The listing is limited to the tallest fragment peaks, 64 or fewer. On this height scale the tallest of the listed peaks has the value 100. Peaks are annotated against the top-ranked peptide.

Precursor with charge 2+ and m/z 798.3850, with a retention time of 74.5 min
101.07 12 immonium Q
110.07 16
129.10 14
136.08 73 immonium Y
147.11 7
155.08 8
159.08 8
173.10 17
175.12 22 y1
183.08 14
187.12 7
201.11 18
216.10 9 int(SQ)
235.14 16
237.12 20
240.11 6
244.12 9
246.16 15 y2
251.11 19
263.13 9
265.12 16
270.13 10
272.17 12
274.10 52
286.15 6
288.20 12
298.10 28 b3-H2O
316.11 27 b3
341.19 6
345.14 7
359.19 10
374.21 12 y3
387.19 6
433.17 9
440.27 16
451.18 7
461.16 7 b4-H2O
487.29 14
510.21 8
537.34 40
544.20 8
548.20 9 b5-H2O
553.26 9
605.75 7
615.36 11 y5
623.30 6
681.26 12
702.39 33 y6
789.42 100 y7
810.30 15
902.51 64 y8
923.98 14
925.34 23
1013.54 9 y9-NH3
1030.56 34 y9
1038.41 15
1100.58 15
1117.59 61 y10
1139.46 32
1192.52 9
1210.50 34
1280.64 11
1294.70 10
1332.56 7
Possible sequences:
* EADYSQLSSQLQAR - confident, 99%
Mods: none
Molecular formula: C66H106N20O26
Calculated mass: 1594.7587 Da
Share of listed intensity explained: 45%
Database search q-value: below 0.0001
Order not fixed by the main ion series: E1-D3, Q10-L11
Likely also present: TGDIATLDEHGYC(mmts)R (2+, m/z 798.84): 274.10 = b3 | 387.19 = b4 | 544.20 = y4 | 681.26 = y5 | 810.30 = y6 | 1038.41 = y8 | 1139.46 = y9 | 1210.50 = y10

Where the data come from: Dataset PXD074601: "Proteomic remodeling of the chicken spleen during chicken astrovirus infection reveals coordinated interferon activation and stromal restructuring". Species: Gallus gallus. The study asks how chicken astrovirus infection, linked to white chick syndrome, changes the spleen proteome. Twenty-one-day-old specific-pathogen-free White Leghorn chickens were orally infected with the virus or given PBS, and spleens taken 4 days later were compared by label-free quantitative proteomics and integrated with earlier RNA-seq data. The proteins underwent trypsin digestion. For these measurements the instrument was Q Exactive.